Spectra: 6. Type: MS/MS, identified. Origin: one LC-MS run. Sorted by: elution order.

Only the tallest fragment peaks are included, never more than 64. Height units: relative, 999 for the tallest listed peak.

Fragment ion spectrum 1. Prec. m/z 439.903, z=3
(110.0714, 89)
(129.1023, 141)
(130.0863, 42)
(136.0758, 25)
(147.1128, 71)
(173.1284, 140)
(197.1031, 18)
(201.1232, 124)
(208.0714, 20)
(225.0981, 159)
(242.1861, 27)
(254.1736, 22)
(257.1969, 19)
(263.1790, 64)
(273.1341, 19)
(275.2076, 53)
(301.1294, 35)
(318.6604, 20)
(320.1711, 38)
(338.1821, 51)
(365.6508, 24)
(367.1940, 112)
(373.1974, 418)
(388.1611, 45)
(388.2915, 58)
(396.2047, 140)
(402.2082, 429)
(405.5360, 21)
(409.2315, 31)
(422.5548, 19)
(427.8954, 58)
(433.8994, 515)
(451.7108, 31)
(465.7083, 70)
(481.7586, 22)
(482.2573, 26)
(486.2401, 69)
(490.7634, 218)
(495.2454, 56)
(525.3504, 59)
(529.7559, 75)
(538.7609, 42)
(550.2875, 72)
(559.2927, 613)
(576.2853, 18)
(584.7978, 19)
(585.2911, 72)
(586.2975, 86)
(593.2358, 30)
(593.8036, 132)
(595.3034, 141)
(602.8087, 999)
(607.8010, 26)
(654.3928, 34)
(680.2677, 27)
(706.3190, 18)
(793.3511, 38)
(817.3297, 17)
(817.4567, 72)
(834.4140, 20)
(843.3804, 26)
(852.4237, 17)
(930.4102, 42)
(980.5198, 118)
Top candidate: ISHYYEHLKK (prob. 99%)
Labelled peaks: 147.1128: y1; 275.2076: y2; 388.2915: y3; 525.3504: y4; 263.1790: y4++; 654.3928: y5; 817.4567: y6; 409.2315: y6++; 980.5198: y7; 490.7634: y7++; 559.2927: y8++; 373.1974: y8+++; 602.8087: y9++; 402.2082: y9+++; 201.1232: b2; 338.1821: b3; 793.3511: b6; 930.4102: b7; 465.7083: b7++; 586.2975: b9++; 129.1023: y1-H2O; 130.0863: y1-NH3; 257.1969: y2-H2O; 481.7586: y7-H2O++; 550.2875: y8-H2O++; 593.8036: y9-H2O++; 320.1711: b3-H2O; 173.1284: a2; 433.8994: p-H2O+++; 197.1031: int SH-CO; 225.0981: int SH; 242.1861: int LK; 273.1341: int HY-CO; 301.1294: int HY; 388.1611: int SHY; 593.2358: int HYYE; 110.0714: immonium H; 136.0758: immonium Y; 482.2573: y7-H2O++ 13C

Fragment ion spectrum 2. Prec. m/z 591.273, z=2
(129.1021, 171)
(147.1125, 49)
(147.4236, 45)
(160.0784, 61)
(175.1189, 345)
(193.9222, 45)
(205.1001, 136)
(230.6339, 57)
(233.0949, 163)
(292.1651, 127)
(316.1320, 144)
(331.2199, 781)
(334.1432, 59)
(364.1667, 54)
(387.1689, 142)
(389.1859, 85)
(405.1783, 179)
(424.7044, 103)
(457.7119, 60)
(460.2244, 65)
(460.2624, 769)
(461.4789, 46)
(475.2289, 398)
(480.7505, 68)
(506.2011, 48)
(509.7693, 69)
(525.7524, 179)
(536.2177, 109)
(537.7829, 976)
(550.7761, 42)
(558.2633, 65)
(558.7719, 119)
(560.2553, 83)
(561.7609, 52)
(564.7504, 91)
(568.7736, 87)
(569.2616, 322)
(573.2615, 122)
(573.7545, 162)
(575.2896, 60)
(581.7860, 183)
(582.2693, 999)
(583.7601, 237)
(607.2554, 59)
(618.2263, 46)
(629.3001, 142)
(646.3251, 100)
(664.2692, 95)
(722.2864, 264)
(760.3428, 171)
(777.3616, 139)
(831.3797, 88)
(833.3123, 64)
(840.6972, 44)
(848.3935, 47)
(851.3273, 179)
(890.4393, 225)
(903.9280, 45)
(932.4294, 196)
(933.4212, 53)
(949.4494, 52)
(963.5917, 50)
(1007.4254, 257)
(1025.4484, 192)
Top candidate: MTTAMADERR (prob. 99%)
Labelled peaks: 175.1189: y1; 331.2199: y2; 460.2624: y3; 575.2896: y4; 646.3251: y5; 777.3616: y6; 389.1859: y6++; 848.3935: y7; 424.7044: y7++; 949.4494: y8; 475.2289: y8++; 525.7524: y9++; 233.0949: b2; 334.1432: b3; 405.1783: b4; 536.2177: b5; 607.2554: b6; 722.2864: b7; 851.3273: b8; 1007.4254: b9; 558.2633: y4-NH3; 629.3001: y5-NH3; 760.3428: y6-NH3; 831.3797: y7-NH3; 932.4294: y8-NH3; 316.1320: b3-H2O; 387.1689: b4-H2O; 833.3123: b8-H2O; 205.1001: a2; 582.2693: p-H2O++

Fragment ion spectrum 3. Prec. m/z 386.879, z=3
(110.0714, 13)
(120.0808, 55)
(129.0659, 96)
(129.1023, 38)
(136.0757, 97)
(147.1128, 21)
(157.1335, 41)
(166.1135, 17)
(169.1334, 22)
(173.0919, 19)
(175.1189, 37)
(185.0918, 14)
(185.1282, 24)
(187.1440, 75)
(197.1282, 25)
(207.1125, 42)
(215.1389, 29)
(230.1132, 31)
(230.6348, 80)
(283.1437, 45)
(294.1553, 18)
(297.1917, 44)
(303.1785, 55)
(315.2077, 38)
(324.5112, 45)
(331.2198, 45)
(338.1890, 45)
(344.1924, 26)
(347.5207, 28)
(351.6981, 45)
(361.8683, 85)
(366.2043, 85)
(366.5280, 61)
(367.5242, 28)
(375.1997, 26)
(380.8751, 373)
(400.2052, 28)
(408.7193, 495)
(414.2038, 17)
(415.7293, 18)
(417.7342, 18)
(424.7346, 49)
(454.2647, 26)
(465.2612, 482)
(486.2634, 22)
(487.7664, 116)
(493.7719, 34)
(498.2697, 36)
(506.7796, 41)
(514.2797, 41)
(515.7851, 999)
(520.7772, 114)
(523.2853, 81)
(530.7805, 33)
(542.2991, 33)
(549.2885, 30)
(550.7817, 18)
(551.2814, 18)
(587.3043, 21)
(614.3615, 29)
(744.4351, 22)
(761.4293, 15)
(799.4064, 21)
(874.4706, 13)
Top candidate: GATLNLEERR (prob. 99%)
Labelled peaks: 175.1189: y1; 331.2198: y2; 166.1135: y2++; 230.6348: y3++; 351.6981: y5++; 408.7193: y6++; 465.2612: y7++; 515.7851: y8++; 344.1924: y8+++; 129.0659: b2; 230.1132: b3; 799.4064: y6-NH3; 400.2052: y6-NH3++; 506.7796: y8-H2O++; 542.2991: y9-H2O++; 380.8751: p-H2O+++; 173.0919: int AT; 187.1440: int TL-CO; 197.1282: int TL-H2O; 215.1389: int TL

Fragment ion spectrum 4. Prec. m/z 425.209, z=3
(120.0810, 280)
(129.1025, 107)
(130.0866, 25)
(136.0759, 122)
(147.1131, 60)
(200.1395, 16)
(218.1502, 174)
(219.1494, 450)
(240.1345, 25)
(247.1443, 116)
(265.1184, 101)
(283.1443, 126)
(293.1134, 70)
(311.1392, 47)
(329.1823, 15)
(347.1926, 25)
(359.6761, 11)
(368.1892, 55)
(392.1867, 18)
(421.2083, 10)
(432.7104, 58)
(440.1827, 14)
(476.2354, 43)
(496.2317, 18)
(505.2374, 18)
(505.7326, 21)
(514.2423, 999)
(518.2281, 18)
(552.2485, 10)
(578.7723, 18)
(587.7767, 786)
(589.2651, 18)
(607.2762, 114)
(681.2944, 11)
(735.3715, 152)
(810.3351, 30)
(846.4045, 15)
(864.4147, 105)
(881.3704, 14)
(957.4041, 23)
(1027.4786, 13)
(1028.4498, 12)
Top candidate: VFYEKMEEAK (prob. 99%)
Labelled peaks: 147.1131: y1; 218.1502: y2; 347.1926: y3; 476.2354: y4; 607.2762: y5; 735.3715: y6; 368.1892: y6++; 864.4147: y7; 432.7104: y7++; 1027.4786: y8; 514.2423: y8++; 587.7767: y9++; 392.1867: y9+++; 247.1443: b2; 129.1025: y1-H2O; 130.0866: y1-NH3; 200.1395: y2-H2O; 329.1823: y3-H2O; 589.2651: y5-H2O; 359.6761: y6-NH3++; 846.4045: y7-H2O; 505.2374: y8-H2O++; 505.7326: y8-NH3++; 578.7723: y9-H2O++; 219.1494: a2; 265.1184: int YE-CO; 283.1443: int FY-CO; 293.1134: int YE; 311.1392: int FY; 421.2083: int YEK; 440.1827: int FYE; 518.2281: int EKME; 552.2485: int YEKM; 120.0810: immonium F; 136.0759: immonium Y

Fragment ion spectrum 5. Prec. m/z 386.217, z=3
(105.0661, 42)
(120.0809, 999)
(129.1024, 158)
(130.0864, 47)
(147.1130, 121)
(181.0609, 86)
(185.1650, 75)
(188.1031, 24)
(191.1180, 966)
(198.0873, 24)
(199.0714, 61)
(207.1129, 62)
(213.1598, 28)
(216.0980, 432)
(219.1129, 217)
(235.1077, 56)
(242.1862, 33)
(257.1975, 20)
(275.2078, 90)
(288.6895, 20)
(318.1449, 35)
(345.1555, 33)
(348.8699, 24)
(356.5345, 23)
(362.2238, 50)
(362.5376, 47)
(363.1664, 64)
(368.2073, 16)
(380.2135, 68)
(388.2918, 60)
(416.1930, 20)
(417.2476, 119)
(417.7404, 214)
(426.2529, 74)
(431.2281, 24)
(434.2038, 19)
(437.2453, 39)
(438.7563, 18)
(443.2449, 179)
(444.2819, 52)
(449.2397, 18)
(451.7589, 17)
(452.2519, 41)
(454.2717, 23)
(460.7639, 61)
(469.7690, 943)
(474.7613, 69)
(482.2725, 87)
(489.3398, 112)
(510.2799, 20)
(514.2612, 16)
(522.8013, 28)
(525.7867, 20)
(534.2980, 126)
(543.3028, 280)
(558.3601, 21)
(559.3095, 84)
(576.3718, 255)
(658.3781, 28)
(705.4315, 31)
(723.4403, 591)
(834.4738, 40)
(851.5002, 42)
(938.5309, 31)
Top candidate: AFSQFSTLKK (prob. 99%)
Labelled peaks: 147.1130: y1; 275.2078: y2; 388.2918: y3; 489.3398: y4; 576.3718: y5; 288.6895: y5++; 723.4403: y6; 362.2238: y6++; 851.5002: y7; 426.2529: y7++; 938.5309: y8; 469.7690: y8++; 543.3028: y9++; 362.5376: y9+++; 219.1129: b2; 434.2038: b4; 129.1024: y1-H2O; 130.0864: y1-NH3; 257.1975: y2-H2O; 558.3601: y5-H2O; 705.4315: y6-H2O; 834.4738: y7-NH3; 417.2476: y7-H2O++; 417.7404: y7-NH3++; 460.7639: y8-H2O++; 534.2980: y9-H2O++; 416.1930: b4-H2O; 191.1180: a2; 380.2135: p-H2O+++; 188.1031: int SQ-CO; 198.0873: int SQ-H2O; 207.1129: int FS-CO; 216.0980: int SQ; 235.1077: int FS; 242.1862: int LK; 345.1555: int FSQ-H2O; 363.1664: int FSQ; 449.2397: int FSTL; 120.0809: immonium F

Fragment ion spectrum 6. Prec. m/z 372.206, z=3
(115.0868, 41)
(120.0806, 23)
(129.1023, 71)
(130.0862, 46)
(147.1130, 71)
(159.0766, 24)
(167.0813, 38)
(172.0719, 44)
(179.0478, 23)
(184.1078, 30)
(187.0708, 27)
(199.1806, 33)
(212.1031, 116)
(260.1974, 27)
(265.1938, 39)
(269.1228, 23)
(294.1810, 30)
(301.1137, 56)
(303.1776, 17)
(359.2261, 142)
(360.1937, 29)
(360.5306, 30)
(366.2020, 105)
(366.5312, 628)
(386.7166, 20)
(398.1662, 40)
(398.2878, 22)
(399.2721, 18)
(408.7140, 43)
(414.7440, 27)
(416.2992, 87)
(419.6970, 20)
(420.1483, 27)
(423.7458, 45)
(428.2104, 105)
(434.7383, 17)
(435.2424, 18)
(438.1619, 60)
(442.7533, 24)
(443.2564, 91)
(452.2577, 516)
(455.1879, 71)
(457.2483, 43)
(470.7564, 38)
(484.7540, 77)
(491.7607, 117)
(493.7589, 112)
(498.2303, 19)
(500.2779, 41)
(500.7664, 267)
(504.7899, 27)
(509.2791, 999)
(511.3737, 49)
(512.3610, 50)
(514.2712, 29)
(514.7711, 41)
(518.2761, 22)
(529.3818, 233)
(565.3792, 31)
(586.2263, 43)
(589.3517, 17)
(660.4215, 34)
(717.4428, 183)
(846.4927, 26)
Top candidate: PNGEGMLRLK (prob. 99%)
Labelled peaks: 147.1130: y1; 260.1974: y2; 416.2992: y3; 529.3818: y4; 265.1938: y4++; 660.4215: y5; 717.4428: y6; 359.2261: y6++; 846.4927: y7; 423.7458: y7++; 452.2577: y8++; 509.2791: y9++; 212.1031: b2; 269.1228: b3; 398.1662: b4; 455.1879: b5; 586.2263: b6; 428.2104: b8++; 484.7540: b9++; 129.1023: y1-H2O; 130.0862: y1-NH3; 398.2878: y3-H2O; 399.2721: y3-NH3; 511.3737: y4-H2O; 512.3610: y4-NH3; 414.7440: y7-H2O++; 443.2564: y8-H2O++; 500.2779: y9-H2O++; 500.7664: y9-NH3++; 438.1619: b5-NH3; 419.6970: b8-NH3++; 184.1078: a2; 366.2020: p-H2O+++; 366.5312: p-NH3+++; 159.0766: int GE-CO; 172.0719: int NG; 187.0708: int GE; 301.1137: int NGE

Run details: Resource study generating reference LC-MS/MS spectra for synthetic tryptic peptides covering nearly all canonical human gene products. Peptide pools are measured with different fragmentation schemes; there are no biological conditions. Sample details: run type: standard. Fragmented using HCD. Sample: chemically synthesised peptides.